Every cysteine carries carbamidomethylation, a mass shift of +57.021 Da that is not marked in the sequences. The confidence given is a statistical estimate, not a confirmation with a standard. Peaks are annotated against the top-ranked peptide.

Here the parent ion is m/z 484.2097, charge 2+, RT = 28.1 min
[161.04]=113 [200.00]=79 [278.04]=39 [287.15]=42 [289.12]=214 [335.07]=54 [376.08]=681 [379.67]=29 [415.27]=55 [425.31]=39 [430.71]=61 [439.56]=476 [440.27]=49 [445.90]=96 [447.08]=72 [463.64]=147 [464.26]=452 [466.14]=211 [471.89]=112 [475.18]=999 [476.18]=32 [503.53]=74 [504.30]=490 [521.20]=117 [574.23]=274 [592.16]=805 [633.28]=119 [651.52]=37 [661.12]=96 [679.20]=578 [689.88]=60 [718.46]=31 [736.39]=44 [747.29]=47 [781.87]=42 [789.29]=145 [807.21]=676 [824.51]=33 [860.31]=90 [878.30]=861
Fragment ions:
mz,ion
161.04,y(2) +AA
289.12,y(4) +GA
376.08,y(5) +S
504.30,y(7) +GA
633.28,y(8) +E
747.29,y(10) +GG
278.04,b(3) +GYG
335.07,b(4) +G
464.26,b(5) +E
521.20,b(6) +G
592.16,b(7) +A
679.20,b(8) +S
736.39,b(9) +G
807.21,b(10) +A
878.30,b(11) +A
574.23,b(7)-H2O
661.12,b(8)-H2O
789.29,b(10)-H2O
860.31,b(11)-H2O
475.18,precursor-H2O^2
Possible identities: {"GYGGEGASGAAA": "99%"}
Monoisotopic mass: 966.4043 Da; Intensity explained: 79%; Cleavages seen: 10 of 11; Termini: one end was not made by the enzyme

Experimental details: Biological source: Nephila pilipes. The sample: material: dragline silk. The proteins had been digested by trypsin. MS/MS acquired on LTQ Orbitrap. Fragment masses are of low resolution, good to about 0.5 m/z.